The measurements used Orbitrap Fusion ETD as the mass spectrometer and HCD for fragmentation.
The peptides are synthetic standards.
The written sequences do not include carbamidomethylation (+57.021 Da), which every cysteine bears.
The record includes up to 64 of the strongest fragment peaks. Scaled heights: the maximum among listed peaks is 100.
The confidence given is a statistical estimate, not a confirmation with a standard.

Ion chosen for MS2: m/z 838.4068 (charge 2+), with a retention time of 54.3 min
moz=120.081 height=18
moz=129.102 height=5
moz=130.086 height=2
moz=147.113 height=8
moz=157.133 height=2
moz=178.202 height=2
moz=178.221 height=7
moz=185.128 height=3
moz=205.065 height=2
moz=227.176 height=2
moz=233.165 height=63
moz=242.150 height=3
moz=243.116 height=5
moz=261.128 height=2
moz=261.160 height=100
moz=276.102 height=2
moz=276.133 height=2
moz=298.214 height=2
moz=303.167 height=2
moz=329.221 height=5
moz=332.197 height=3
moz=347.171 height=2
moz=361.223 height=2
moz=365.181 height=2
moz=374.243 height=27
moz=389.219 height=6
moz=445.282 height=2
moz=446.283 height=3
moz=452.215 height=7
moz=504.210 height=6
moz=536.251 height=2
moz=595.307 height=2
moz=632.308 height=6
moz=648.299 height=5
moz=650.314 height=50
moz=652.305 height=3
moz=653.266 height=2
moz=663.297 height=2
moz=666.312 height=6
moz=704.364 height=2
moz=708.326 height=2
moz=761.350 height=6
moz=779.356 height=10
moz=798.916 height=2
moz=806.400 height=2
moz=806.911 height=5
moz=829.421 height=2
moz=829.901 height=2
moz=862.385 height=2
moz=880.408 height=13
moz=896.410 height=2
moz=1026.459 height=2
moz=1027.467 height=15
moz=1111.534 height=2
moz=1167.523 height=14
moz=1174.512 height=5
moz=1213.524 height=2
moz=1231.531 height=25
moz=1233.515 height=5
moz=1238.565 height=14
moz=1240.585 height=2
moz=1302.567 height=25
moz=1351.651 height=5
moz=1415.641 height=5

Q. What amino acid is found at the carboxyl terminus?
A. It is lysine (K).

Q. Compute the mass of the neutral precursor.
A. 1674.799 Da, obtained as 2 × (m/z − 1.00728).

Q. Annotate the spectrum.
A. 120.081 = F immonium | 129.102 = y1-H2O+ | 130.086 = y1-NH3+ | 147.113 = y1+ | 157.133 = internal IA-CO | 185.128 = internal IA | 205.065 = internal GM(+15.99) | 227.176 = internal LI | 233.165 = a2+ | 242.150 = internal IAG | 261.160 = b2+ | 276.102 = internal AGM(+15.99) | 298.214 = internal LIA | 347.171 = y2-H2O+ | 365.181 = y2+ | 374.243 = b3+ | 445.282 = b4+ | 452.215 = y3+ | 504.210 = internal PTSW(+31.99) | 632.308 = y5-H2O+ | 650.314 = y5+ | 708.326 = y12++ | 761.350 = y6-H2O+ | 779.356 = y6+ | 806.400 = p-CH4SO++ | 829.901 = p-NH3++ | 862.385 = y7-H2O+ | 880.408 = y7+ | 1027.467 = y8+ | 1167.523 = y10-CH4SO+ | 1174.512 = y9+ | 1213.524 = y10-H2O+ | 1231.531 = y10+ | 1238.565 = y11-CH4SO+ | 1302.567 = y11+ | 1351.651 = y12-CH4SO+ | 1415.641 = y12+

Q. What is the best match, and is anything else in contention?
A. {"FLIAGM(+15.99)FTEPTSW(+31.99)K": "very likely"}

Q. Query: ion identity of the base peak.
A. The peak at m/z 261.160 comes from b2+, that is, the first 2 residues (FL), charge 1+.

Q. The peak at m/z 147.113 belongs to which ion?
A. The peak at m/z 147.113 is y1+: the last residue (K), charge 1+.